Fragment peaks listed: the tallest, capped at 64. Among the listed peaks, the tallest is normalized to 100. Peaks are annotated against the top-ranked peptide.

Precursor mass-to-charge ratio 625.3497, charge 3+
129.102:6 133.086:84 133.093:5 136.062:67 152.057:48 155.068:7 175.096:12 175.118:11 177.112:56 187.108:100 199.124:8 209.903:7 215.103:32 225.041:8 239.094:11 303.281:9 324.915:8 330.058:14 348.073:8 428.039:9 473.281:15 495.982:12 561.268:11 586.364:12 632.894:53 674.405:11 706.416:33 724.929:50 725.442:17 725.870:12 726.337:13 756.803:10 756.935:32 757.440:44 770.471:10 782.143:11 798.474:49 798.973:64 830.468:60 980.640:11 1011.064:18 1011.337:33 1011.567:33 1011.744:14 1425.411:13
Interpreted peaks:
- a2, 187.108
- y15-CH4SO(2+) iso1, 798.973
- y15(2+), 830.468
- y12(2+), 632.894
- y15-CH4SO(2+), 798.474
- y14(2+) iso1, 757.440
- y13(2+), 706.416
- y14(2+), 756.935
- b2, 215.103
- y4, 473.281
- y5, 586.364
- y1, 175.118
Leading candidate: DVFTM(+15.99)GARPIALLNALR
How sure: 0.99
Modified residues: oxidation on M5
Precursor error: +1.5 ppm
Bonds covered: 7 of 16
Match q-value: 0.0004
Source protein: Phosphoribosylformylglycinamidine synthase subunit PurL (purL, Q9A5F0)
Position in protein: 120-136
Organism: Caulobacter vibrioides
Measured neutral mass: 1873.027 Da

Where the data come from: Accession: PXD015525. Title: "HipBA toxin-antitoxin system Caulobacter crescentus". Organism: Caulobacter vibrioides NA1000. Conditions of this sample: strain: NA1000; material: cells; genotype: wild type; time: exponential phase; medium: PYE; extract: SCX fraction, IMAC phosphopeptide enrichment. The proteins had been digested by trypsin. Fragment spectra were generated by HCD and measured on Q Exactive.